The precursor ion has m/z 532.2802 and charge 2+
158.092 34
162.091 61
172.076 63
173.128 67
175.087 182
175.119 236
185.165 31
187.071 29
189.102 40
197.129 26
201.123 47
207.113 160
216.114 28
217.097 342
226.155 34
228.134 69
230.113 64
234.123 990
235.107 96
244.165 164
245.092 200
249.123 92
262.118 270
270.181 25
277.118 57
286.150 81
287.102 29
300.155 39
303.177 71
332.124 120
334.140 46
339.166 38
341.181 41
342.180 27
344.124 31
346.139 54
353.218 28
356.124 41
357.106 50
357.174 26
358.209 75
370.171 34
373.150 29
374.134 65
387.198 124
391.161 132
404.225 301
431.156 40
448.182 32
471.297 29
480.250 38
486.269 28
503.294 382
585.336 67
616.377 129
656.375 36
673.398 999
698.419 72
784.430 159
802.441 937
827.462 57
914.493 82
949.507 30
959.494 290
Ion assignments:
175.12	y1
303.18	y2
404.23	y3
503.29	y4
616.38	y5
673.40	y6
802.44	y7
949.51	y8
262.12	b2
391.16	b3
448.18	b4
158.09	y1-NH3
286.15	y2-NH3
387.20	y3-NH3
486.27	y4-NH3
656.38	y6-NH3
784.43	y7-H2O
245.09	b2-NH3
373.15	b3-H2O
374.13	b3-NH3
431.16	b4-NH3
234.12	a2
173.13	internal VT-CO
187.07	internal EG
201.12	internal VT
230.11	internal TQ
249.12	internal FE-CO
270.18	internal GLV
277.12	internal FE
300.16	internal EGL
334.14	internal FEG
Peptide: NFEGLVTQR
Probability: 0.99
PTMs: none
Molecular formula: C46H74N14O15
Share of listed intensity explained: 70%
Cleavages seen: 8 of 8
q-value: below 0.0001
Protein: Uncharacterized protein (SPO2721, Q5LPX5)
Location: 117-125
Species: Ruegeria pomeroyi
Observed mass: 1062.546 Da
Stretches of unproven order: none
Likely co-fragmented peptide: FSELNLNPK (2+, m/z 531.28): b2 235.11, y2 244.17, y3 358.21, y5 585.34, y6 698.42, y7 827.46, y8 914.49

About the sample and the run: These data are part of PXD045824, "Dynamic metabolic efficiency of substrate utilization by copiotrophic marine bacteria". The study covers Alteromonas macleodii and Ruegeria pomeroyi DSS-3. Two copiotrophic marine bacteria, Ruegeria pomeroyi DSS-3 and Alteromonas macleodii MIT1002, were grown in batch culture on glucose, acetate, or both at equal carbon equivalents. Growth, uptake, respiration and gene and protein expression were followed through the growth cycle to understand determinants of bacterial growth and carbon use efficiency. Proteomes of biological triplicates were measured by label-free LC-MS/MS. Digestion protease: trypsin. The mass spectrometer used for acquisition was Orbitrap Fusion.